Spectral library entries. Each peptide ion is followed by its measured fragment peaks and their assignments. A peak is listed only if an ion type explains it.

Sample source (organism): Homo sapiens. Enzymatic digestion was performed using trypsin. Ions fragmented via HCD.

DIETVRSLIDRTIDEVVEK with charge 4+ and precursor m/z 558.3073
102.056	5	E immonium
129.103	14	y1-H2O
130.087	12	y1-NH3
147.113	13	y1
201.124	100	a2
229.119	11	b2
258.146	13	y2-H2O
276.157	8	y2
314.209	2	internal SLI
375.226	3	y3
486.270	2	internal ETVR
544.804	3	y9(2+)
545.306	3	y9(2+) M+1
591.339	2	y15(3+)
603.334	3	y5
625.020	10	y16(3+)
668.035	39	y17(3+)
691.378	2	b12-H2O(2+)
700.383	17	b12(2+)
805.432	2	b14-H2O(2+)
814.439	14	b14(2+)
914.497	7	b8
928.495	9	b16(2+)
ID confidence: confident